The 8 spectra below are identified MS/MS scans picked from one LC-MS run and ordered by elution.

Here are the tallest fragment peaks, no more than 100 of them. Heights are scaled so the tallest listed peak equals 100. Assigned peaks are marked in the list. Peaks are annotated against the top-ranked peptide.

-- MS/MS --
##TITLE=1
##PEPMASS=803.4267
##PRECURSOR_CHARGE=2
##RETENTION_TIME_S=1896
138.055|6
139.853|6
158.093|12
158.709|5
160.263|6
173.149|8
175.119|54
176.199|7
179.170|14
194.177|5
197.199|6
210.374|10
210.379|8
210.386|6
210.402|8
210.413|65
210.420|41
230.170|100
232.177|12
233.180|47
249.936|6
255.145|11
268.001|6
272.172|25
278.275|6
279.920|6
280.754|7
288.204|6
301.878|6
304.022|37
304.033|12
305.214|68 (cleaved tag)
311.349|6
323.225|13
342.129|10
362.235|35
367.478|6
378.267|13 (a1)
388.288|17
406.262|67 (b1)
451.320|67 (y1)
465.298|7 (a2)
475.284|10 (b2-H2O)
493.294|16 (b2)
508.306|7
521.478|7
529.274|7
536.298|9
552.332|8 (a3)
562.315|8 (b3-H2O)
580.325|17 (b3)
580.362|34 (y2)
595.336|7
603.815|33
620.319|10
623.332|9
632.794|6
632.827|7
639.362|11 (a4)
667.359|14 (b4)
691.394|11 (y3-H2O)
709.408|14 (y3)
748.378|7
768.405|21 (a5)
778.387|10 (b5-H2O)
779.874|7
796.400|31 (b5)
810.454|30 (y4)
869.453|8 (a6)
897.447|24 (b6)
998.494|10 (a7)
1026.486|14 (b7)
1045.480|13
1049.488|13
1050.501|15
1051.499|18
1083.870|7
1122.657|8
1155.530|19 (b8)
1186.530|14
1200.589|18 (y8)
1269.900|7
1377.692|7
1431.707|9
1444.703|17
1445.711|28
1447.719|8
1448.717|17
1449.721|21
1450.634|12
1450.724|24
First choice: [TMTpro]-TSSSETEEK[TMTpro], 99%
Calculated monoisotopic mass: 1604.8390 Da | Error: -0.1 ppm

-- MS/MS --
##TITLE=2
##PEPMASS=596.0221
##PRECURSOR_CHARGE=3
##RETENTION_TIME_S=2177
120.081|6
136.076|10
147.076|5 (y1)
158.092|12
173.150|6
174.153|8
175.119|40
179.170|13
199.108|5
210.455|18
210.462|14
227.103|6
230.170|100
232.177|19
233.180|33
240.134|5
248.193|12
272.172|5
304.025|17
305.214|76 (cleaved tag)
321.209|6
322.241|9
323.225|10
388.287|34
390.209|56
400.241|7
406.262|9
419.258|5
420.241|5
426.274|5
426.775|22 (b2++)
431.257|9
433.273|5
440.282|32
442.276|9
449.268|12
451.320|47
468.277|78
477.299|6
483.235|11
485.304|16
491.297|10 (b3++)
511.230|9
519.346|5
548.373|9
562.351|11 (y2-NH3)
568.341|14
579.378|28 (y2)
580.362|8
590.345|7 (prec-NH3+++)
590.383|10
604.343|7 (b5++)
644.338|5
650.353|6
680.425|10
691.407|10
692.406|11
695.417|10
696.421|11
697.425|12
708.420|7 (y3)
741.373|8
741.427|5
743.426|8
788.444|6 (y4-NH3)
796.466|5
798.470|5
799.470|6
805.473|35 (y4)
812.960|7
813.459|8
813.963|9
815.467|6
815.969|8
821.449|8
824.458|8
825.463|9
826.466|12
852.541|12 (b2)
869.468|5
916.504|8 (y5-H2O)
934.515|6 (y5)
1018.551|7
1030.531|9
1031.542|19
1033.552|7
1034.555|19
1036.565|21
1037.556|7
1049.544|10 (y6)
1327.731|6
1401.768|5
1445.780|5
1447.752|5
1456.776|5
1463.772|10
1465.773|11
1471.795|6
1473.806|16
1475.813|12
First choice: [TMTpro]-K[TMTpro]DEPEK[TMTpro]Q, 90%
Calculated monoisotopic mass: 1785.0454 Da | Error: -0.5 ppm

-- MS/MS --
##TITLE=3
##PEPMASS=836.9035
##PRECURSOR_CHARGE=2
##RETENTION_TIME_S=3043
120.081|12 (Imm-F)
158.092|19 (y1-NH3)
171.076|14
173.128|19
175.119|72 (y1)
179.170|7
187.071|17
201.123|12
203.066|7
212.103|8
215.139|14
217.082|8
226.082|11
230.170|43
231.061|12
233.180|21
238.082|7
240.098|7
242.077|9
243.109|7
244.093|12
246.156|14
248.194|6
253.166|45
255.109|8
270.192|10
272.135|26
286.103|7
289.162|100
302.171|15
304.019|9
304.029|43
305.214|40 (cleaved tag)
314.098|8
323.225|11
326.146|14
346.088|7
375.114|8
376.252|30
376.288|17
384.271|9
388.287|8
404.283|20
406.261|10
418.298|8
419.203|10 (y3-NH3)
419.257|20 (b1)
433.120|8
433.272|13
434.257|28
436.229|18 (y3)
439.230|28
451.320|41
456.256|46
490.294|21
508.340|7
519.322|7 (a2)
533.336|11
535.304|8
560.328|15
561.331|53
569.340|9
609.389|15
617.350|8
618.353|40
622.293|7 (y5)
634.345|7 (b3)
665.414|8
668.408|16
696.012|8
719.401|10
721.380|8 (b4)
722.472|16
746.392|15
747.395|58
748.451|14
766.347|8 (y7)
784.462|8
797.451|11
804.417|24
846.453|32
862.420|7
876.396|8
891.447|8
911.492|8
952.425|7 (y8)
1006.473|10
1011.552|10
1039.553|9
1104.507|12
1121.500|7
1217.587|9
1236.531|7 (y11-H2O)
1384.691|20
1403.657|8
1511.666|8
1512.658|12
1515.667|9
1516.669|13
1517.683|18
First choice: [TMTpro]-NQSSWGSGENFR, 85%; or anything else, 15%
Calculated monoisotopic mass: 1671.7926 Da | Error: -0.1 ppm

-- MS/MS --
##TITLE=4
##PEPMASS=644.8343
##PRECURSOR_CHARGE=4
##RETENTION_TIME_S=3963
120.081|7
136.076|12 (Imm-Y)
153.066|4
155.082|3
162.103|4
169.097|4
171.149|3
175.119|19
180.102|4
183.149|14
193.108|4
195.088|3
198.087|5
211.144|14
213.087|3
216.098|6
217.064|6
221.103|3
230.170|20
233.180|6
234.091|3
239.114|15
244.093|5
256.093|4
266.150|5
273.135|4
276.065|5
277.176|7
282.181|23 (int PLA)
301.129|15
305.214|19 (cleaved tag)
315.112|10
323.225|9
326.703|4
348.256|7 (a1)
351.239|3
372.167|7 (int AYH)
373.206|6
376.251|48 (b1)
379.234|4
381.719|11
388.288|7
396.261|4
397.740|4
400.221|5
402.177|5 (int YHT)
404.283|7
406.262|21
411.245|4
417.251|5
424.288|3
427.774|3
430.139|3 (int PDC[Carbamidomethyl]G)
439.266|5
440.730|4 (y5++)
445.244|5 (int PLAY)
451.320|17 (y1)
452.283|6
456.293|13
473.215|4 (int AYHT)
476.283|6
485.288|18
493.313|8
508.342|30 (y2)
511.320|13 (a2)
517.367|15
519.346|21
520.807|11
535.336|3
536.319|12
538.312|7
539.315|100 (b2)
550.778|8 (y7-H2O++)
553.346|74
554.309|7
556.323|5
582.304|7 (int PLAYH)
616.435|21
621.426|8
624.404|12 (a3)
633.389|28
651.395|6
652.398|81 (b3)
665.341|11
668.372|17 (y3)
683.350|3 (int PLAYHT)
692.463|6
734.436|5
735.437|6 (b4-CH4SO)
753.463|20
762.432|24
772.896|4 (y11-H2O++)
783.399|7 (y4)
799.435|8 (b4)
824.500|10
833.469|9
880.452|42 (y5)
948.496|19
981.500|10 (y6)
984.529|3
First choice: [TMTpro]-AYLM[Oxidation]SQPLAYHTPDC[Carbamidomethyl]GK[TMTpro], 99%
Calculated monoisotopic mass: 2575.3060 Da | Error: +0.8 ppm

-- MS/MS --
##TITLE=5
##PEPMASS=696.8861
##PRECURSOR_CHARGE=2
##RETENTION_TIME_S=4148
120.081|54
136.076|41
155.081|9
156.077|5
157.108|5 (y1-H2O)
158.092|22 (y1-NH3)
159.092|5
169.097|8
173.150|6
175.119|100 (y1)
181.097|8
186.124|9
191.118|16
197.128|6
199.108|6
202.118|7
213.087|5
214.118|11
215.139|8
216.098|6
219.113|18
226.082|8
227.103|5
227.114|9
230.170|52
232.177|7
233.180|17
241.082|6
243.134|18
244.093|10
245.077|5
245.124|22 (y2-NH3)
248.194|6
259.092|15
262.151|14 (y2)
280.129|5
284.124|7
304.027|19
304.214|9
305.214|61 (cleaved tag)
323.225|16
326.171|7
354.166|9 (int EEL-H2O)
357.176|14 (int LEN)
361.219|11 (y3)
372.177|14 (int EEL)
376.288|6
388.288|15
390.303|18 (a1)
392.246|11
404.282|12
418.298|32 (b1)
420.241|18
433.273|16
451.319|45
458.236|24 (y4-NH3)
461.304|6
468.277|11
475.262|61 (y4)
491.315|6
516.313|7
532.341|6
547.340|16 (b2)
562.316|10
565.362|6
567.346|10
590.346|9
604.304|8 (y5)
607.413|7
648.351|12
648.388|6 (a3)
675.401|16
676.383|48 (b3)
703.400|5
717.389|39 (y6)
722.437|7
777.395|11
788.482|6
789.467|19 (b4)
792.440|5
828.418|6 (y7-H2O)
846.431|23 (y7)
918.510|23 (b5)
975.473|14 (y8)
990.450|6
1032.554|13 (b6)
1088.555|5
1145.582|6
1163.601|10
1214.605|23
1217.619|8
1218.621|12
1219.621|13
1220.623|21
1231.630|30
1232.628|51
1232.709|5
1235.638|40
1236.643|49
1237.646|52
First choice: [TMTpro]-LEELENVSR, 99%
Calculated monoisotopic mass: 1391.7581 Da | Error: -0.3 ppm

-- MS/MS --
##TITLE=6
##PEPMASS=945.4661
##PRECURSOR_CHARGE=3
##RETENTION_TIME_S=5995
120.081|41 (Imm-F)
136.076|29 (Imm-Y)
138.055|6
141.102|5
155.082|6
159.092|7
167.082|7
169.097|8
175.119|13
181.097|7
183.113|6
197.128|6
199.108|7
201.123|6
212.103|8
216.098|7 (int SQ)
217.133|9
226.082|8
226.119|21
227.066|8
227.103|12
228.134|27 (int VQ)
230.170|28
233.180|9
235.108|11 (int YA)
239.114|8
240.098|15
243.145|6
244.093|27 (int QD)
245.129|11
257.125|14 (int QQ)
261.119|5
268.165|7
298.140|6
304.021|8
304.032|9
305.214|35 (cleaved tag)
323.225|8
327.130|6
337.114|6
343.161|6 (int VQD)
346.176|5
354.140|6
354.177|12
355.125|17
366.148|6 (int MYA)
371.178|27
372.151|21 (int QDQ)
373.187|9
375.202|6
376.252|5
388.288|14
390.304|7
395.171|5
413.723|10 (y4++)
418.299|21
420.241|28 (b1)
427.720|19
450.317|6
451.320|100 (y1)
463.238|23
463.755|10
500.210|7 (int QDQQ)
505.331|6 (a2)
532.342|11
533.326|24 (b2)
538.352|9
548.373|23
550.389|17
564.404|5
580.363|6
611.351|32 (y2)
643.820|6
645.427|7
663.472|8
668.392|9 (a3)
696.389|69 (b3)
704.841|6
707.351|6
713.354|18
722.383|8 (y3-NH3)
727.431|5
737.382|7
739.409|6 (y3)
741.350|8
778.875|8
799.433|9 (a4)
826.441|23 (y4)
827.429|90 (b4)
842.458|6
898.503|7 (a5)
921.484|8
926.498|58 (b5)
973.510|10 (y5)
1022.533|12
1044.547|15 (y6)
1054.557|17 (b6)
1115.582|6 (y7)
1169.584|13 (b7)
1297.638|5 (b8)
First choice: [TMTpro]-DLYMVQDQQMYAAFSQC[Carbamidomethyl]K[TMTpro], 99%
Calculated monoisotopic mass: 2833.3734 Da | Error: +1.1 ppm

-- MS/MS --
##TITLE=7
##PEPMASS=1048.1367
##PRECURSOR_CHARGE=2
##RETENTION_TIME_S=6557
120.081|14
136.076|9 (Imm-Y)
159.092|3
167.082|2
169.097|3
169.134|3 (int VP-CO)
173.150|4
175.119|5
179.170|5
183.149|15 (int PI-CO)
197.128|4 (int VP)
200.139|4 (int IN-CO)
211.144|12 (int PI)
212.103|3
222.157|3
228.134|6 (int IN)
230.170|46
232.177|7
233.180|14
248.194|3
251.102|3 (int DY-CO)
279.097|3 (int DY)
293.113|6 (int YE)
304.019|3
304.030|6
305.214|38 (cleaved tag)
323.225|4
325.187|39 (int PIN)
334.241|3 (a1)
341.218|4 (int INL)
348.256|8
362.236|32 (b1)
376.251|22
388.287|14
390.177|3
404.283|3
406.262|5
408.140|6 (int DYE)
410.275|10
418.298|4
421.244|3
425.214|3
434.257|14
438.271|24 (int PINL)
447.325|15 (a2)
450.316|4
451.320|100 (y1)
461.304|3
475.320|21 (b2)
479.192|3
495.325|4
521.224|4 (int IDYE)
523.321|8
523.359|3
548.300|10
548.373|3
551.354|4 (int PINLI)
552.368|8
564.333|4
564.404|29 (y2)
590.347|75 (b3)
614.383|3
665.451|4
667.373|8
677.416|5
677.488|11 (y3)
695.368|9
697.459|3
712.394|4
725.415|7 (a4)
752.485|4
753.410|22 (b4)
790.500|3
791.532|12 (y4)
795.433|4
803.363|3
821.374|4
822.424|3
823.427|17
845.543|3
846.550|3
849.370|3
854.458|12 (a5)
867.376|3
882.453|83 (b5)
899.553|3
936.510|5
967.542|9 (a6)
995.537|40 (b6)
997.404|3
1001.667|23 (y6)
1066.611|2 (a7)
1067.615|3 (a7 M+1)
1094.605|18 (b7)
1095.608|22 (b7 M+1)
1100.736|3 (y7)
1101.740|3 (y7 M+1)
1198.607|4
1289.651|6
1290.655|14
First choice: [TMTpro]-GIDYEIVPINLIK[TMTpro], 99%
Calculated monoisotopic mass: 2094.2586 Da | Error: +0.1 ppm
Probable co-eluting peptide: [TMTpro]-ENFQIFDFSLTK[TMTpro]/2 at m/z 1049.08, with b2 548.300, y2 552.368, y3 665.451, b3 695.368, y4 752.485, b4 823.427, y5 899.553, b5 936.510, b7 1198.607

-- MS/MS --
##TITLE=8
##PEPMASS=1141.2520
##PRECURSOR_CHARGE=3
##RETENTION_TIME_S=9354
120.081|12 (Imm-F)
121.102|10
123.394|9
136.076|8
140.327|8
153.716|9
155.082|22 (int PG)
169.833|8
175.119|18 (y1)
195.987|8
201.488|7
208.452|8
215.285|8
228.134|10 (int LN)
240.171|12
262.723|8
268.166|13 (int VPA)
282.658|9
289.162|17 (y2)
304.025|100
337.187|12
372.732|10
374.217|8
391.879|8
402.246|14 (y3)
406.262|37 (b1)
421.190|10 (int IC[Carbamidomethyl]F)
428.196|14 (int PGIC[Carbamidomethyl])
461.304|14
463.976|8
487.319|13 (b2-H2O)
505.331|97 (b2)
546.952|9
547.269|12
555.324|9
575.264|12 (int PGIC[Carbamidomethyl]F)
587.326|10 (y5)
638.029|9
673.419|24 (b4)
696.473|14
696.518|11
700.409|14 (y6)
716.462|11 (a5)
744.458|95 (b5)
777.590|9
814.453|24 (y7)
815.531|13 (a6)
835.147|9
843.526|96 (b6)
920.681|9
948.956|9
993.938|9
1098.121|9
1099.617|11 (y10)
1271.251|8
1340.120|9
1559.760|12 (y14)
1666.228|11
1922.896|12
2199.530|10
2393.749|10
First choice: [TMTpro]-TVPAAVPGIC[Carbamidomethyl]FLSGGMSEEDATLNLNAINR, 90%
Calculated monoisotopic mass: 3420.7342 Da | Error: -0.0 ppm

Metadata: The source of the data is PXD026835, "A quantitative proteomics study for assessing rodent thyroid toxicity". Source organism: Rattus norvegicus. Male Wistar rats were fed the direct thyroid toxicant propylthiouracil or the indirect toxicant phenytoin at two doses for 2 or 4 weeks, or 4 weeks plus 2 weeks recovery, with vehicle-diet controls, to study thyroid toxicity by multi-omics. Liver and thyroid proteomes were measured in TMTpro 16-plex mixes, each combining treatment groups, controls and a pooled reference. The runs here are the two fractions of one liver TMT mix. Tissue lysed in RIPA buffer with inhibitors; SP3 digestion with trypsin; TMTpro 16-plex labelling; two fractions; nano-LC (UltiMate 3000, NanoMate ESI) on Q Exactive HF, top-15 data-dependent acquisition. Conditions of this sample: strain: Wistar (RjHan:WI), male; material: liver; fraction: 2. The proteins underwent trypsin digestion. Mass spectrometer Q Exactive HF, fragmentation HCD.